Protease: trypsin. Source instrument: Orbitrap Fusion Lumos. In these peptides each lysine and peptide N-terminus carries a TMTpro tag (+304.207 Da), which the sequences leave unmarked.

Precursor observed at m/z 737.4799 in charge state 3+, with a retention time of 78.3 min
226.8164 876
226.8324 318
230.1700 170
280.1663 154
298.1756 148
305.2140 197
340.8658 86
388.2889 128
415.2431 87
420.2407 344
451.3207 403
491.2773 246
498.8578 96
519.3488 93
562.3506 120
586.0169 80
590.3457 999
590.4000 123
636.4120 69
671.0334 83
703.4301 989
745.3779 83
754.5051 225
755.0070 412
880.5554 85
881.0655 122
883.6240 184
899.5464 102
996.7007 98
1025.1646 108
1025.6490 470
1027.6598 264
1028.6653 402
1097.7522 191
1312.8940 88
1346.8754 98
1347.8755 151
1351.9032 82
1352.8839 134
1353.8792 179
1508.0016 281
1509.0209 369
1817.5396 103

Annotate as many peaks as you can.
- int(PVT-H2O), 280.1663
- int(PVT), 298.1756
- intact tag, 305.2140
- b1+, 420.2407
- y1+, 451.3207
- b2+, 491.2773
- y3++, 498.8578
- a3+, 562.3506
- b3+, 590.3457
- b4+, 703.4301
- y8++, 754.5051
- b11++, 880.5554
- y2+, 883.6240
- b6+, 899.5464
- y3+, 996.7007
- y4+, 1097.7522
- y8+, 1508.0016

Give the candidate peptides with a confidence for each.
DAVIPVTITIKK
Estimated probability: 99%

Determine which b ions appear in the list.
b1, b2, b3, b4, b6 and b11.

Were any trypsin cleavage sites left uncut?
The enzyme failed to cut after K11, giving a count of 1.

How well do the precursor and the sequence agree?
Error in ppm: -2.4 (calculated m/z 737.4817).